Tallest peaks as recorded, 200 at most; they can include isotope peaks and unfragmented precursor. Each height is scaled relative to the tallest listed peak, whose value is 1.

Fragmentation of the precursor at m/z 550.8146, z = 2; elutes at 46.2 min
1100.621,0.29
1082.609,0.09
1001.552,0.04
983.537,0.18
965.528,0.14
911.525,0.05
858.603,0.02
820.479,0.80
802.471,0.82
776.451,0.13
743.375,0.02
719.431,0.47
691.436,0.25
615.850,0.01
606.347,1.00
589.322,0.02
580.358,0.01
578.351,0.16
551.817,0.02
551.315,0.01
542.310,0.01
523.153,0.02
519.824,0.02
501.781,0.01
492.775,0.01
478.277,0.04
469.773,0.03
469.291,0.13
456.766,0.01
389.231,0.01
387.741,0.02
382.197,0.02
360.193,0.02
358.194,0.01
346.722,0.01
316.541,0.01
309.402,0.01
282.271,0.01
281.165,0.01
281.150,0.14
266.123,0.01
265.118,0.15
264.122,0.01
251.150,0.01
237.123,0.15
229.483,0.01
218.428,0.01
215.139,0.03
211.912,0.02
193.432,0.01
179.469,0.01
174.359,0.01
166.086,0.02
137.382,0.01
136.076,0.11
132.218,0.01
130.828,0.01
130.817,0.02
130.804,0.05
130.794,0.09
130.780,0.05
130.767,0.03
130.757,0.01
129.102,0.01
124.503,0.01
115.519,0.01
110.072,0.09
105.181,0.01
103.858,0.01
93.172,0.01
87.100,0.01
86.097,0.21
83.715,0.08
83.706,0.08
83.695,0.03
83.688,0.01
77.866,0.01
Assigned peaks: 606.347 = b5+, 802.471 = b7-H2O+, 820.479 = b7+, 719.431 = b6+, 1100.621 = precursor+, 691.436 = a6+, 86.097 = immonium L/I, 983.537 = b8+, 578.351 = a5+, 265.118 = internal-TY, 237.123 = internal-TY-CO, 965.528 = b8-H2O+, 281.150 = y2+, 469.291 = b4+, 136.076 = immonium Y, 110.072 = immonium H, 215.139 = internal-IT, 743.375 = y6-NH3+, 589.322 = b5-NH3+, 382.197 = y3+, 251.150 = internal-HI, 266.123 = internal-QH, 87.100 = immonium L/I iso1
Top candidate: RLAQHITYV (0.99)
Elemental formula: C50H81N15O13; Intensity explained: 80%; Source protein: DNA replication licensing factor MCM7 (MCM7, P33993); Residues: 532-540; Observed mass: 1099.615 Da; Order not fixed by the main ion series: R1-Q4

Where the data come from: Species sampled: Homo sapiens. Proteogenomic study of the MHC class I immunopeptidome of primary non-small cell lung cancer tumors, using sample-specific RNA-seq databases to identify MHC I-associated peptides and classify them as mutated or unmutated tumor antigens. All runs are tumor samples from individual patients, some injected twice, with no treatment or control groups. Sample details: material: lung tumor tissue; clinical group: non-small cell lung carcinoma; extract: MHC class I immunoprecipitation (W6/32), eluted peptides. The peptides went into the measurement without being digested by a protease. The instrument used was orbitrap.